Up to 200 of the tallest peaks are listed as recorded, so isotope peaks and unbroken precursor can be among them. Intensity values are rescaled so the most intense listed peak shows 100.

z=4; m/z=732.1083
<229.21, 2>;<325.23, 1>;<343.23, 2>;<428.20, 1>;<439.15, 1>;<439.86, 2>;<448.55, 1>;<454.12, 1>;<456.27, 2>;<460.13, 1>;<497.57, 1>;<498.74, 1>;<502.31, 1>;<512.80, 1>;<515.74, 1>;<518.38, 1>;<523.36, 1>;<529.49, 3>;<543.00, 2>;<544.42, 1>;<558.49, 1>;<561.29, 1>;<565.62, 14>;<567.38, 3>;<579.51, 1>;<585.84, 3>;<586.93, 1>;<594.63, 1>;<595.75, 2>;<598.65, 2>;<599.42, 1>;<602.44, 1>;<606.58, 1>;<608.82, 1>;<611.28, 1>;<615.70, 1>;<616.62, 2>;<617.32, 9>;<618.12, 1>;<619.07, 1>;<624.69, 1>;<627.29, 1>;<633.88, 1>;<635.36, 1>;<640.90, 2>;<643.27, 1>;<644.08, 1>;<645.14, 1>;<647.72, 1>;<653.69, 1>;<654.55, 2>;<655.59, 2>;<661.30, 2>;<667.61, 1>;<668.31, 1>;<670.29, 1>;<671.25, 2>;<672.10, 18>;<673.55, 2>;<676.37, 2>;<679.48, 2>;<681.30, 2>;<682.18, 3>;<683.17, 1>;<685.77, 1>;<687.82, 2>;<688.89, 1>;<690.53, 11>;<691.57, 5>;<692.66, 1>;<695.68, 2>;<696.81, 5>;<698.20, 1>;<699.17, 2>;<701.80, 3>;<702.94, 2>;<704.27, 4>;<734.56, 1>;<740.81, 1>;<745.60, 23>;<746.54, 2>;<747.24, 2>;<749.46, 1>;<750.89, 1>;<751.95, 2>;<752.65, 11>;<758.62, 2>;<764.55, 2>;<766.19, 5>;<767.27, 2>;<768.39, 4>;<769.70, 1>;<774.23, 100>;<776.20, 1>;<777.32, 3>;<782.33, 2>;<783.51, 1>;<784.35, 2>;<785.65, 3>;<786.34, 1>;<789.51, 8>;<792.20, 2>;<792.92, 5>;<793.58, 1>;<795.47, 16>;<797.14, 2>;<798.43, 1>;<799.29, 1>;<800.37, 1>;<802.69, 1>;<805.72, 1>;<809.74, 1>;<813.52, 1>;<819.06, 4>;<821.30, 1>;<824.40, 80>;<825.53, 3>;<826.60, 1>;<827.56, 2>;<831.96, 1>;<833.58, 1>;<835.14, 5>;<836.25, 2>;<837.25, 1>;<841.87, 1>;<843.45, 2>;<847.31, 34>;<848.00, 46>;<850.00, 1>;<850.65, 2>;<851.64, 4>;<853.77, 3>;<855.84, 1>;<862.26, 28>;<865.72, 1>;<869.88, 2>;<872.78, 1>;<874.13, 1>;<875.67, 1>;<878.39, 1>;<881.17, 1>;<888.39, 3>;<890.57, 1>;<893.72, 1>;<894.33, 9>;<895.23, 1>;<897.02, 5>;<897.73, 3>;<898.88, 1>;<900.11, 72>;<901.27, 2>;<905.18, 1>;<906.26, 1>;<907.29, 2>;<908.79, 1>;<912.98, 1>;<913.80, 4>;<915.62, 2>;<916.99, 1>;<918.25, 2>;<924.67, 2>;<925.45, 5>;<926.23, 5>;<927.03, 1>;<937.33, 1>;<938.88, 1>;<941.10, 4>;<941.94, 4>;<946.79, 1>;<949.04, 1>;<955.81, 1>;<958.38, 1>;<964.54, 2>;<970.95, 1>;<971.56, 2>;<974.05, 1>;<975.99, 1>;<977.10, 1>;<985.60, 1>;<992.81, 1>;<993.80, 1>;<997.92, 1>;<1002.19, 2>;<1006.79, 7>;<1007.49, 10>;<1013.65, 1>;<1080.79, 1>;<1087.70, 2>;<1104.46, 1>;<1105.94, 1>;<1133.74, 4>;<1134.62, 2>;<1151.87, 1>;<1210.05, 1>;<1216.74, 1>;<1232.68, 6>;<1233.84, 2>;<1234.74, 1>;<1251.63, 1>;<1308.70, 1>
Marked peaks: 529.49 -> y4 | 1007.49 -> y7 +EYW | 745.60 -> y11^2 | 774.23 -> y12^2 +G | 847.31 -> y13^2 +F | 565.62 -> y13^3 | 897.02 -> y14^2 +V | 925.45 -> y15^2 +G | 795.47 -> y19^3 | 824.40 -> y20^3 +S | 900.11 -> y22^3 +NL | 1133.74 -> b10 | 1232.68 -> b11 +V | 690.53 -> b12^2 +F | 768.39 -> b7-NH3 | 617.32 -> y15^3 or b11^2 | 1134.62 -> b10 iso1 | 1233.84 -> b11 iso1
Call: DLNLSELKYGVFGFGDYEYWPRKE (prob. 99%)
Modifications: none; Precursor error: +0.7 ppm; Bond coverage: 10 of 23; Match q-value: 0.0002; Taxon: Schizosaccharomyces pombe

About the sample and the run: Sample source (organism): Schizosaccharomyces pombe OY26. Conditions of this sample: strain: oy26; material: whole cell lysate; extract: in-gel digest with AspN. Enzymatic digestion was performed using Asp-N. Instrument used: LTQ Orbitrap Elite. Fragmentation used: CID. Fragment tolerance: 0.5 m/z.